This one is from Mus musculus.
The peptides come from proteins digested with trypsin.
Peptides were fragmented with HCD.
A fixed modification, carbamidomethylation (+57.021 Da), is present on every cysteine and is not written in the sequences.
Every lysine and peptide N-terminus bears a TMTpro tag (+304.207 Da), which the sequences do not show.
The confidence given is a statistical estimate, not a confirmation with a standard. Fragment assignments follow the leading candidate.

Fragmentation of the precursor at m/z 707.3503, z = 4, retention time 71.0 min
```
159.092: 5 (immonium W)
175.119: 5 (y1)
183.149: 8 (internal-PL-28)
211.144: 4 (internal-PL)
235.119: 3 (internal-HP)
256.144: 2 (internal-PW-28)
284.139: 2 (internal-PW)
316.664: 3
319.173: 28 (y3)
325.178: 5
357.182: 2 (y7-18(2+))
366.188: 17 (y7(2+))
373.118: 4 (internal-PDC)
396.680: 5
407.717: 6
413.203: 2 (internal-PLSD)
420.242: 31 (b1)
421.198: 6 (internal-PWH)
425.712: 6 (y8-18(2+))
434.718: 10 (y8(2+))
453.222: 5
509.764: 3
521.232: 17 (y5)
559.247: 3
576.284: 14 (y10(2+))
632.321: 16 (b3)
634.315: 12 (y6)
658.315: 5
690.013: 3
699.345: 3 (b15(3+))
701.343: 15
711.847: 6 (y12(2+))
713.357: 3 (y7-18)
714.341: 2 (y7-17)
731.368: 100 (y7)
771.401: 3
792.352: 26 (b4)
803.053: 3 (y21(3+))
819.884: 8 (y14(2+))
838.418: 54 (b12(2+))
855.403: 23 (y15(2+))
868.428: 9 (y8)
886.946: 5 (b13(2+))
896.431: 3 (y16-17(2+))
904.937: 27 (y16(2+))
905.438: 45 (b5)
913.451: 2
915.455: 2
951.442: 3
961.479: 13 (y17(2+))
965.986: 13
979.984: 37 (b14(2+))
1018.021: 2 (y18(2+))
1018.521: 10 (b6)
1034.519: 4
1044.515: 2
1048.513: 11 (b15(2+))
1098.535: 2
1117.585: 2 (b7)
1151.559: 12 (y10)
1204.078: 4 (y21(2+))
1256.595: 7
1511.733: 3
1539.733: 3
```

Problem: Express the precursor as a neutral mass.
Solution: It comes to 2825.372 Da, via (m/z − 1.00728) × 4.

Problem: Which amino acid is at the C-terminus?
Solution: The residue is arginine (R).

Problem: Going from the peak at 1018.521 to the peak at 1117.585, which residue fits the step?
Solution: The gap amounts to 99.064; the matching residue is valine (V) at residue mass 99.068.

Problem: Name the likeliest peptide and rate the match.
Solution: DPDCLLVATDRDPWHPLSDGSR
Confidence: 99%
Could also be: -

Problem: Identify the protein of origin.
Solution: Chronophin (Pdxp, P60487), residues 164 to 185.

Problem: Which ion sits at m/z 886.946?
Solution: The peak at m/z 886.946 is assigned to b13(2+), which represents the first 13 residues (DPDCLLVATDRDP), charge 2+.

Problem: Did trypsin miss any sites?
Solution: The count is 1, after R11.